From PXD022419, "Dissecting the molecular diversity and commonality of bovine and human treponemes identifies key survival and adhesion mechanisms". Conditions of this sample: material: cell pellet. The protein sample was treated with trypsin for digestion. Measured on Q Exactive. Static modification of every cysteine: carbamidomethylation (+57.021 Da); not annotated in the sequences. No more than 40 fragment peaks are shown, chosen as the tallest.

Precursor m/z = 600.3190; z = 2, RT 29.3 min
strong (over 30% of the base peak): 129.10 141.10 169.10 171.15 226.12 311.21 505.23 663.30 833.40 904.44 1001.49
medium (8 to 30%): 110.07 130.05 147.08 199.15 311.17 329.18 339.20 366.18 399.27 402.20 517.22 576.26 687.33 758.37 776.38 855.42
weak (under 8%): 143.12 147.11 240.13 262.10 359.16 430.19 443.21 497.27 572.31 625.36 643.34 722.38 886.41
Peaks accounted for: 147.08 (y1+ +Q); 262.10 (y2+ +D); 505.23 (y4+ +KD); 576.26 (y5+ +A); 663.30 (y6+ +S); 776.38 (y7+ +L); 833.40 (y8+ +G); 904.44 (y9+ +A); 1001.49 (y10+ +P); 199.15 (b2+ +VV); 130.05 (y1-NH3+); 758.37 (y7-H2O+); 171.15 (a2+); 141.10 (int. PA-CO); 169.10 (int. PA); 226.12 (int. PAG); 329.18 (int. AGLS); 339.20 (int. PAGL); 359.16 (int. KDD); 402.20 (int. SAKD); 430.19 (int. AKDD); 497.27 (int. PAGLSA)
Sequence: VVPAGLSAKDDQ
Confidence: 0.99
Calculated mass: 1198.6194 Da
Error: +3.4 ppm
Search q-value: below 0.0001
Order not shown by the fragments: K9-D10